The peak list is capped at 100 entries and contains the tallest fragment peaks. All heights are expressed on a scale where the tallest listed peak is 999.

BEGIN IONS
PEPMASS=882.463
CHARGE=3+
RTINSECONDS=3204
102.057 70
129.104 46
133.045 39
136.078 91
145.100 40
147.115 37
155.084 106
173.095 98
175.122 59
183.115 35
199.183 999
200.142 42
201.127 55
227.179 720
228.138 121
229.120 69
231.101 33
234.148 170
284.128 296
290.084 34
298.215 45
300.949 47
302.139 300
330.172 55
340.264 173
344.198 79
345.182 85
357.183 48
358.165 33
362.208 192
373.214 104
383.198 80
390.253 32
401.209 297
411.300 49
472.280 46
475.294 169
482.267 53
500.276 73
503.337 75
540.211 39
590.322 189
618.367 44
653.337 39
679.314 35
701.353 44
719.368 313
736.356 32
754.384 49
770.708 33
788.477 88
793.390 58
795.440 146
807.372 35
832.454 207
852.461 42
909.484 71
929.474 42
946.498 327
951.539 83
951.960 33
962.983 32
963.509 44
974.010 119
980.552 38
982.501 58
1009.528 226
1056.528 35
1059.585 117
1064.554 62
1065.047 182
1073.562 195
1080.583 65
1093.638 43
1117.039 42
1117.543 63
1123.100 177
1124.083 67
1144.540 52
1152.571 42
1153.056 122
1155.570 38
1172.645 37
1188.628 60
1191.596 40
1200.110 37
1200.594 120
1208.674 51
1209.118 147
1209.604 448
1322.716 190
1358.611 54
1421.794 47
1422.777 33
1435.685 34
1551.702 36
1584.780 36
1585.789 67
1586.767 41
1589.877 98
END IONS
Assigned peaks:
| m/z | ion |
|---|---|
| 175.122 | y1 +R |
| 390.253 | y3 +SK |
| 503.337 | y4 +L |
| 618.367 | y5 +D |
| 788.477 | y7 +GL |
| 951.539 | y8 +Y |
| 1080.583 | y9 +E |
| 1322.716 | y11 +LE |
| 1421.794 | y12 +V |
| 1589.877 | y14 +PA |
| 795.440 | y14²⁺ |
| 852.461 | y15²⁺ +N |
| 909.484 | y16²⁺ +N |
| 974.010 | y17²⁺ +E |
| 1009.528 | y18²⁺ +A |
| 1073.562 | y19²⁺ +Q |
| 1123.100 | y20²⁺ +V |
| 173.095 | b2 +AT |
| 302.139 | b3 +E |
| 401.209 | b4 +V |
| 500.276 | b5 +V |
| 1064.554 | y19-H2O²⁺ |
| 1065.047 | y19-NH3²⁺ |
| 155.084 | b2-H2O |
| 284.128 | b3-H2O |
| 383.198 | b4-H2O |
| 482.267 | b5-H2O |
| 145.100 | a2 |
| 373.214 | a4 |
| 472.280 | a5 |
| 330.172 | int TEV |
| 102.057 | imm E |
| 136.078 | imm Y |
Plausible peptides:
#1 ATEVVQAENNPAVLEEYGLDLSKR [0.99]
Monoisotopic mass: 2644.3344 Da | From protein: UDP-N-acetylglucosamine--N-acetylmuramyl-(pentapeptide) pyrophosphoryl-undecaprenol N-acetylglucosamine transferase (murG, A0A1D2JR26) | Position in protein: 165-188 | Taxon: Brochothrix thermosphacta | Residues the ladder does not order: A1-T2, P11-A12, L14-E15, G18-L19, S22-K23
Another precursor seems to contribute: IILATTEHTLDSC[+57.0215]ELNLEDIQSK (3+, m/z 881.79): y1 147.115, b2 227.179, y2 234.148, b3 340.264, y3 362.208, b4 411.300, y4 475.294, y5 590.322, y6 719.368, y7 832.454, y8 946.498, b9 980.552, y9 1059.585, b10 1093.638, y10 1188.628, b11 1208.674, y12 1435.685, b14 1584.780

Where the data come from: Experimental condition: material: bacterial cells; medium: meat simulation medium; time: exponential growth phase. Enzymatic digestion was performed using trypsin. Setup: Q Exactive HF-X, HCD.